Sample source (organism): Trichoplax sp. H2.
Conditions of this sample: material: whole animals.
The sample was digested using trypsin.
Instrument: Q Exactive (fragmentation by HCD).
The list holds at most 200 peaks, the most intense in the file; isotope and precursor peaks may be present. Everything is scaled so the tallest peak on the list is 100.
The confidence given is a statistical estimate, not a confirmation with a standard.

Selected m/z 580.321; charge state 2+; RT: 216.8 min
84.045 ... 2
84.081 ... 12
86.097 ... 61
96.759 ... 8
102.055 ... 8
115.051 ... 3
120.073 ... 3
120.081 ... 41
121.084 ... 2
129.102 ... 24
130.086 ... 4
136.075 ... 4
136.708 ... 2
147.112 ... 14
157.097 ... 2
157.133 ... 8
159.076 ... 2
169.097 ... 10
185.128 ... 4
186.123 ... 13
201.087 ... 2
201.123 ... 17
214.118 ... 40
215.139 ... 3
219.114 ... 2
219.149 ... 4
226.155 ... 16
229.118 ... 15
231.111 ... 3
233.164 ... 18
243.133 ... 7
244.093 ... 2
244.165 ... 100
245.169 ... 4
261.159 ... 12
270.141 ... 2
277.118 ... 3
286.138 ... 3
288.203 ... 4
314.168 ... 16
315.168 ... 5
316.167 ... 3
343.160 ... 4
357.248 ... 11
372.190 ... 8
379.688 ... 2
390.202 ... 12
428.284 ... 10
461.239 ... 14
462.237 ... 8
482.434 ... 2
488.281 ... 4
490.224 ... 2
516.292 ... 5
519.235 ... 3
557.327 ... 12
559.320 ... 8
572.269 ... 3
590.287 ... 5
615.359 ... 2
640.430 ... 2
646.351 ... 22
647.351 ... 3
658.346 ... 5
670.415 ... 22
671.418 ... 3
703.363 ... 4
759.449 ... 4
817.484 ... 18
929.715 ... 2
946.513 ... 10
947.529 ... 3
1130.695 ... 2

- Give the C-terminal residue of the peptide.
  Lysine, i.e. K.

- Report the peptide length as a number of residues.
  It contains 11 residues.

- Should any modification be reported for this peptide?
  No, none.

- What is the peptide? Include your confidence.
  GGVEFIEAIPK, high, 99%

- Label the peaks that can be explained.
  m/z 244.165: y2
m/z 86.097: immonium L/I
m/z 120.081: immonium F
m/z 214.118: b3
m/z 129.102: y1-H2O
m/z 670.415: y6
m/z 233.164: int FI-CO
m/z 817.484: y7
m/z 201.123: int VE-CO
m/z 314.168: int IEA
m/z 226.155: y2-H2O
m/z 229.118: int VE
m/z 147.112: y1
m/z 461.239: int FIEA
m/z 186.123: a3
m/z 557.327: y5
m/z 261.159: int FI
m/z 84.081: immonium K-NH3
m/z 390.202: int EFI
m/z 357.248: y3
m/z 946.513: y8
m/z 428.284: y4
m/z 102.055: immonium E
m/z 157.133: int AI-CO
m/z 462.237: a5
m/z 372.190: int EFI-H2O
m/z 243.133: int IE
m/z 315.168: a4
m/z 343.160: b4
m/z 185.128: int AI
m/z 130.086: y1-NH3
m/z 245.169: y2 isotope
m/z 115.051: b2
m/z 671.418: y6 isotope
m/z 277.118: int EF
m/z 215.139: int IE-CO
m/z 286.138: int GVE
m/z 121.084: immonium F isotope
m/z 157.097: int GV
m/z 490.224: b5
m/z 84.045: immonium E-H2O
m/z 201.087: int EA

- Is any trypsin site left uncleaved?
  None were missed.

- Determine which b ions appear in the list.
  b2, b3, b4 and b5.